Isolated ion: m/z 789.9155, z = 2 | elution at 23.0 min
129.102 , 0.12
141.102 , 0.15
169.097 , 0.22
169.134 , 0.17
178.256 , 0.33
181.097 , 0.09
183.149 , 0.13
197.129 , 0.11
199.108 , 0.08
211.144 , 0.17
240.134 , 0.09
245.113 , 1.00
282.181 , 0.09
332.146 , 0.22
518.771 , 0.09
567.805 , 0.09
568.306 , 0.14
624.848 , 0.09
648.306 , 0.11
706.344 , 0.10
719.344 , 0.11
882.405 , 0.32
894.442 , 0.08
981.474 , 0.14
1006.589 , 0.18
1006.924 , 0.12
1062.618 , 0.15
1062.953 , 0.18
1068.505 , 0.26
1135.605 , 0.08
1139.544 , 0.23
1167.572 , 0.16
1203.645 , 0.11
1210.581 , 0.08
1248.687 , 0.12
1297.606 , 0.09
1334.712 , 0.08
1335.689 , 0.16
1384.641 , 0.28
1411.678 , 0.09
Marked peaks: 245.113 -> y2 | 332.146 -> y3 | 567.805 -> b12 2+ | 1334.712 -> b14
Top candidate: ASPAHTSRGGLVISPE, low, 60%

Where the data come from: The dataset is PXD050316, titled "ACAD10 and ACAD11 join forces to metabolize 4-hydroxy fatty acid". The sample derives from Homo sapiens. The sample: material: cell lysate affinity pull-down; extract: anti-HA pull-down. Protein cleavage by Glu-C. Run on Orbitrap Fusion Lumos, fragmented with HCD.